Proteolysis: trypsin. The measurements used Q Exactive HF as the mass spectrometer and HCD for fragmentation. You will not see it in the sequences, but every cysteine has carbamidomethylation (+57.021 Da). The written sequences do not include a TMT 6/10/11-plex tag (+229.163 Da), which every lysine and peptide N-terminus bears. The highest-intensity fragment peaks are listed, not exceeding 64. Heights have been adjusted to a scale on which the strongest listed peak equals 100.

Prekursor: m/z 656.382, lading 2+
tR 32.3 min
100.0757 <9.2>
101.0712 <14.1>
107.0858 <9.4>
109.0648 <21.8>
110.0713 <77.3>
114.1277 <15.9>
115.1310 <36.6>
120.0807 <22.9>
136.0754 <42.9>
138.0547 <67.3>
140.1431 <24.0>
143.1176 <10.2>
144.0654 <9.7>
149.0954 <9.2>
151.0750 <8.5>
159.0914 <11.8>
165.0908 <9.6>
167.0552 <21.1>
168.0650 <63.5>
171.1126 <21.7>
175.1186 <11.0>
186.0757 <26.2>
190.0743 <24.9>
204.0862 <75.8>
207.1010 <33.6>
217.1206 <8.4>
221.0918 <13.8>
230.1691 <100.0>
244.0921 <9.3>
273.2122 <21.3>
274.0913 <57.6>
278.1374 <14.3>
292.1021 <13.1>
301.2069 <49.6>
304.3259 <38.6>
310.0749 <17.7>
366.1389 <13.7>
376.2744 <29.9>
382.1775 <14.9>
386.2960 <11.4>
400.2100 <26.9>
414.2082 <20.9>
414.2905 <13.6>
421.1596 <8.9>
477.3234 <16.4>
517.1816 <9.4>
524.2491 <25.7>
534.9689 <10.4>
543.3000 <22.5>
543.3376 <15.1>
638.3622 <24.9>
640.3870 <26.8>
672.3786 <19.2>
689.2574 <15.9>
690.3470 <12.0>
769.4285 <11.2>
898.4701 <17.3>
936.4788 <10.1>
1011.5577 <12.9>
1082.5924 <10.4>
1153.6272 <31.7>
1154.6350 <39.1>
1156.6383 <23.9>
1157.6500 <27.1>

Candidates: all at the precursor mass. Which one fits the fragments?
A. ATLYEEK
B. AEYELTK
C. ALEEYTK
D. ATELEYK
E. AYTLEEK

C fits best. Matched b and y ion counts: 4 for A, 5 for B, 11 for C, 4 for D and 4 for E.

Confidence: 99%
Peak annotations:
136.08 imm(Y)
230.17 whole tag
273.21 a1
301.21 b1
376.27 y1
386.30 a2
414.29 b2
477.32 y2
543.34 b3
640.39 y3
672.38 b4
769.43 y4
898.47 y5
936.48 b6
1011.56 y6